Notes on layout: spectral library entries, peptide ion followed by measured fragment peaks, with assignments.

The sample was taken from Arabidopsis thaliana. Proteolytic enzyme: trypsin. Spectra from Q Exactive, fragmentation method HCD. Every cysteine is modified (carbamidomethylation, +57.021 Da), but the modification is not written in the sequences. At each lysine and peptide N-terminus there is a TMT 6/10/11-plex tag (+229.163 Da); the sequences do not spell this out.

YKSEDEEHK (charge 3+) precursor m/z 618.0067
155.126; 2.2%
156.122; 2.0%
157.133; 2.3%
158.131; 2.4%
159.134; 2.6%
173.150; 2.4%
175.156; 2.5%
176.159; 2.8%
188.159; 2.4%
230.170; 30.4% = whole tag
248.182; 2.6%
257.171; 5.8% = y2++
356.210; 1.8%
361.752; 2.2%
375.748; 2.9% = b2++
376.276; 19.5% = y1+
393.232; 3.9% = b1+
469.790; 3.1%
483.787; 5.9% = b4++
492.298; 2.6%
505.304; 3.3%
513.334; 19.7% = y2+
540.800; 2.7%
541.300; 39.0% = b5++
565.630; 2.5%
591.823; 3.0%
605.823; 9.9% = b6++
611.668; 2.2%
612.003; 15.4% = p-H2O+++
642.378; 7.7% = y3+
656.345; 6.9%
670.343; 18.8% = b7++
724.878; 6.3%
730.395; 6.2% = y8++
738.870; 9.1% = b8++
747.381; 2.6%
747.878; 14.3%
753.407; 3.5% = y4-H2O+
769.375; 2.9%
769.891; 2.0%
771.420; 20.6% = y4+
811.434; 2.4%
811.926; 11.5%
812.428; 13.7%
838.435; 2.7%
838.934; 10.9%
839.436; 13.5%
846.944; 2.5%
847.445; 37.7%
847.944; 100.0%
862.450; 2.2%
886.447; 5.6% = y5+
923.478; 1.9%
924.471; 4.5%
925.457; 2.9%
926.477; 2.0%
927.491; 2.1%
1081.595; 5.7% = b5+
1102.526; 3.9% = y7+
1182.573; 2.4%
1183.542; 1.9%
1210.643; 2.2% = b6+
1339.675; 2.9% = b7+
1340.660; 2.7%
Estimated confidence: very strong, 99%